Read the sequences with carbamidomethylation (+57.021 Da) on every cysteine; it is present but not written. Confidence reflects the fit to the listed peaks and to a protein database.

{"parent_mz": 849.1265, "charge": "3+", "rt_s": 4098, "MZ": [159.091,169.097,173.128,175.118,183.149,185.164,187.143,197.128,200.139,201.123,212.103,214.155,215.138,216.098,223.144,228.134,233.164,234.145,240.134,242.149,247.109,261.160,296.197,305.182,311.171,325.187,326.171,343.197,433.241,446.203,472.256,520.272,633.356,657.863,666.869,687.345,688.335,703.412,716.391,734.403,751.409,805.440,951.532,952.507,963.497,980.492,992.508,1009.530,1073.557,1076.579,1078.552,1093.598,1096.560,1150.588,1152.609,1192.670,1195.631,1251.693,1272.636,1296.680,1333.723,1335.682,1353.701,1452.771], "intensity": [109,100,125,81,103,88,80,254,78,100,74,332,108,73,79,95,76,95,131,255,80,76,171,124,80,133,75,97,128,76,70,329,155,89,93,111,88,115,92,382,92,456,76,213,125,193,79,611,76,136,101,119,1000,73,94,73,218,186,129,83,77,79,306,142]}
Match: QLTFSGAKFLVGTVSGFATLSQASK
Certainty: high
Modified residues: none
Chemical formula: C116H185N29O35
Precursor mass error: -0.4 ppm
Bonds covered: 16 of 24
Peak assignments:
173.128 TV-CO internal
187.143 LT-CO internal
197.128 LT-H2O internal
200.139 AK internal
201.123 TV internal
214.155 a2
215.138 LT internal
216.098 SQ internal
233.164 FL-CO internal
234.145 y2
242.149 b2
261.160 FL internal
305.182 y3
325.187 b3-H2O
326.171 b3-NH3
343.197 b3
433.241 y4
472.256 b4-H2O
520.272 y5
633.356 y6
666.869 b13-H2O++
687.345 b7-H2O
688.335 b7-NH3
716.391 y7-H2O
734.403 y7
805.440 y8
952.507 y9
963.497 b9-NH3
992.508 y10-NH3
1009.530 y10
1076.579 b10-NH3
1078.552 y11-H2O
1093.598 b10
1096.560 y11
1152.609 y23++
1192.670 b11
1195.631 y12
1296.680 y13
1333.723 b13-NH3
1335.682 y14-H2O
1353.701 y14
1452.771 y15

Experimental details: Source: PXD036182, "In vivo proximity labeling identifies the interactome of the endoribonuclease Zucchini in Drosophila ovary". The sample originates from Drosophila melanogaster. Recorded for this sample: material: ovary; genotype: transgenic Zucchini-TurboID; treatment: bait: Zucchini-TurboID; extract: streptavidin-enriched biotinylated peptides. The enzyme used for digestion was trypsin. Run on Orbitrap Eclipse, fragmented with HCD.